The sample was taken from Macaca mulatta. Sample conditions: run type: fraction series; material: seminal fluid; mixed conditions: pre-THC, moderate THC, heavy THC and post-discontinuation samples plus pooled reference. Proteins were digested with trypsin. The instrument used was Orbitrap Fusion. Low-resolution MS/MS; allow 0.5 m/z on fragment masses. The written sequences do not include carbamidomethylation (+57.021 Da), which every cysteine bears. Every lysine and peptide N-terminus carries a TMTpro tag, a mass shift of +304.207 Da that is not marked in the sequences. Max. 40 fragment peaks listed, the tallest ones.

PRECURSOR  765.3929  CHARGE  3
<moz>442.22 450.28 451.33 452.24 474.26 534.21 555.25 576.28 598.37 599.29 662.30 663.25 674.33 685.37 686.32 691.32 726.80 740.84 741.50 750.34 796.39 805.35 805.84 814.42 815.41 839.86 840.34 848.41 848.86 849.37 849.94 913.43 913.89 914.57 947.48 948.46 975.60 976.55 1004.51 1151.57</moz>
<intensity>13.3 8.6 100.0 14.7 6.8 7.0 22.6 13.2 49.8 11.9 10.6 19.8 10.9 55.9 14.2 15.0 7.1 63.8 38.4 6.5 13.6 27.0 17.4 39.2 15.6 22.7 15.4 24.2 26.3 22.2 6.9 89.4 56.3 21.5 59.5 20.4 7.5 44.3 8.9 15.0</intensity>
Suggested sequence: DNQWVGFDDVESFK (confident)
Mods: only the fixed ones; Theoretical neutral mass: 2293.1512 Da; Bonds covered: 11 of 13; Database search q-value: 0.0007; Neutral mass: 2293.157 Da; Residues the ladder does not order: D1-N2
Peak annotations:
  451.33 y1
  598.37 y2
  685.37 y3
  814.42 y4
  913.43 y5
  674.33 y9++
  534.21 b2
  662.30 b3
  848.41 b4
  947.48 b5
  474.26 b5++
  1004.51 b6
  1151.57 b7
  576.28 b7++
  691.32 b9++
  740.84 b10++
  805.35 b11++
  848.86 b12++
  839.86 b12-H2O++
  976.55 a6
  796.39 b11-H2O++ or y4-H2O
  452.24 y1 13C
  599.29 y2 13C
  686.32 y3 13C
  815.41 y4 13C
  948.46 b5 13C